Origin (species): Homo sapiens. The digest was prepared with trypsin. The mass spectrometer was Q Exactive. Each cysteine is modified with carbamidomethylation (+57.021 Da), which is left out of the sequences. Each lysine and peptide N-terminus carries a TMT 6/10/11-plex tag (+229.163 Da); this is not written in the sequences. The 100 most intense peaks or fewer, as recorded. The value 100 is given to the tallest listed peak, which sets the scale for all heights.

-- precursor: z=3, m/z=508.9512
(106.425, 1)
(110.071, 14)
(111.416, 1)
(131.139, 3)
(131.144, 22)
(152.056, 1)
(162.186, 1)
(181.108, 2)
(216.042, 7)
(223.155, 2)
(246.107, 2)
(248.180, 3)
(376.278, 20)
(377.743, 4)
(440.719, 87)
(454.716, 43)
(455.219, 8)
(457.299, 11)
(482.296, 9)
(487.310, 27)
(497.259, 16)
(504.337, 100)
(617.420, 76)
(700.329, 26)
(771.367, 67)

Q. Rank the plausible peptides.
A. NLY[Phospho]AHIQK (firm)

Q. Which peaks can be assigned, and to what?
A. y2 (504.337), y3 (617.420), b4 (771.367), b5 2+ (454.716), y2-NH3 (487.310), b3 (700.329), reporter (131.144), y1 (376.278), Imm-H (110.071), b2 (457.299), b5 2+ isotope (455.219), Imm-Y(ph) (216.042), y4 2+ (377.743), reporter (131.139)

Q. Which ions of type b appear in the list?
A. b2, b3, b4 and b5.

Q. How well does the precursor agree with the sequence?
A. m/z (calc) = 508.9495; error = +3.3 ppm.

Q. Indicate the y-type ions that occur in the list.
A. y1, y2, y3 and y4.

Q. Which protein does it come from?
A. Receptor-type tyrosine-protein phosphatase F (PTPRF, P10586), residues 1619 to 1626.